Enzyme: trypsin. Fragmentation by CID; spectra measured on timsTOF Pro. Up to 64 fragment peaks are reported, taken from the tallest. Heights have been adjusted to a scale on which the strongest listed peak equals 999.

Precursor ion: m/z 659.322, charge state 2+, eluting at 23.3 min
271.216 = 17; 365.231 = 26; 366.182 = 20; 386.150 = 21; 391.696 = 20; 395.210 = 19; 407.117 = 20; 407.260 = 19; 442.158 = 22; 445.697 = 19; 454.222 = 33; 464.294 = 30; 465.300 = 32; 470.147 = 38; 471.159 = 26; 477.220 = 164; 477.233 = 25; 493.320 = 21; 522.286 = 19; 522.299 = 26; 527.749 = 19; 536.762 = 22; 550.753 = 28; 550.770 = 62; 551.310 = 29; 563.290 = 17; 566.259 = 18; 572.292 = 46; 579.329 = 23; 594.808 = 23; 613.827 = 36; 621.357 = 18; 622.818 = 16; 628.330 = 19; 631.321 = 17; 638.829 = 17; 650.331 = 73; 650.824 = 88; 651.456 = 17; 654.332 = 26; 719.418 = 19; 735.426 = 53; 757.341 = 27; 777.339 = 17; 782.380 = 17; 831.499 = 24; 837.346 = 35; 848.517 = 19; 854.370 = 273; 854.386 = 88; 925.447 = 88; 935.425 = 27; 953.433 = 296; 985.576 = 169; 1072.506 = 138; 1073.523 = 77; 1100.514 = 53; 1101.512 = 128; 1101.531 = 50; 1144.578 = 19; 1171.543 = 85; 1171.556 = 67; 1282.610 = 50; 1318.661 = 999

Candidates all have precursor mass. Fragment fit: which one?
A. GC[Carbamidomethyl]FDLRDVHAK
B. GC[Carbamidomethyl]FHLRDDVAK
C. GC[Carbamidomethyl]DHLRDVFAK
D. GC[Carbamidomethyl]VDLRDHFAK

GC[Carbamidomethyl]DHLRDVFAK, labeled C. Tally of matched b and y ions: 3 for A, 3 for B, 10 for C and 5 for D.

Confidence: 99%
Annotated peaks: y4 = 464.294, y5 = 579.329, y6 = 735.426, y7 = 848.517, y8 = 985.576, b4 = 470.147, b7 = 854.370, b8 = 953.433, b8++ = 477.220, b9 = 1100.514, b9++ = 550.753, b10 = 1171.543, y7-NH3 = 831.499, b7-NH3 = 837.346, b8-H2O = 935.425, a4 = 442.158, a8 = 925.447, a9 = 1072.506, p-H2O++ = 650.331, p-NH3++ = 650.824, int. DHL = 366.182, int. HLR = 407.260, int. DHLR = 522.286